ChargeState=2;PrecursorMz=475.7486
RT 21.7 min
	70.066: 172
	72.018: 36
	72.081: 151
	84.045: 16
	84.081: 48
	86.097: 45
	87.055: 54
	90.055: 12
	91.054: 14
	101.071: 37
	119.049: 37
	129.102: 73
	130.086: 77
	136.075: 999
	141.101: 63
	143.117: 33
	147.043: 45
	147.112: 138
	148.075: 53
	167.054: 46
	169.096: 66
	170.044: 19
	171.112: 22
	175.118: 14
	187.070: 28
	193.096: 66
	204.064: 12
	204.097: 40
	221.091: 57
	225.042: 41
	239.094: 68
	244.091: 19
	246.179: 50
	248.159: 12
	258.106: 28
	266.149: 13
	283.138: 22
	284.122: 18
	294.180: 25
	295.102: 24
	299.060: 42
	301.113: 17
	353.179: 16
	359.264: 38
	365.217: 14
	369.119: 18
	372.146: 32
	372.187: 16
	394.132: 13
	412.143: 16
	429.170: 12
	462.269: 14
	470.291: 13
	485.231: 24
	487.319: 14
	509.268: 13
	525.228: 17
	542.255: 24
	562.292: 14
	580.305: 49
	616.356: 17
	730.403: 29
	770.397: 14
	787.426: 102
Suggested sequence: YGNEQLVK
Est. probability: 99%
Modifications: none | Calculated mass: 949.4869 Da | Precursor mass error: -4.5 ppm | Backbone bonds with an ion: 7 of 7 | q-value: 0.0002 | Precursor neutral mass: 949.483 Da | Residues the ladder does not order: none
Fragment assignments: {"147.112": "y1", "246.179": "y2", "359.264": "y3", "487.319": "y4", "616.356": "y5", "730.403": "y6", "787.426": "y7", "221.091": "b2", "129.102": "y1-H2O", "130.086": "y1-NH3", "470.291": "y4-NH3", "770.397": "y7-NH3", "193.096": "a2", "244.091": "internal NE", "258.106": "internal EQ", "301.113": "internal GNE", "372.146": "internal NEQ", "429.170": "internal GNEQ", "485.231": "internal NEQL", "72.081": "Imm-V", "84.045": "Imm-E-H2O", "84.081": "Imm-K-NH3", "86.097": "Imm-L/I", "87.055": "Imm-N", "101.071": "Imm-Q", "136.075": "Imm-Y"}
Further peaks fit a co-eluting peptide: APPVSQPANA, 2+, precursor 476.25. Ions: y1 90.055, b2 169.096, y2 204.097, b3 266.149, b4 365.217, y4 372.187, b6 580.305

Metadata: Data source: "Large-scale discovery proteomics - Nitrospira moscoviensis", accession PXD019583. Organism of origin: Nitrospira moscoviensis. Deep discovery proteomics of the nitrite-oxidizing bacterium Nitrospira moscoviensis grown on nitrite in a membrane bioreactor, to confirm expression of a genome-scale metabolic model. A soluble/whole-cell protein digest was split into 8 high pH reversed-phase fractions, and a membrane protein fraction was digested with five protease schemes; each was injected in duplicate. Conditions of this sample: run type: fraction series; strain: M-1; genome: NZ_CP011801.1; material: cells; medium: NOB mineral salts medium with nitrite; setting: membrane bioreactor, steady state; extract: soluble protein fraction, high pH reversed-phase fractionated; fraction: high pH fraction 2. Protease: trypsin. Acquired on Q Exactive.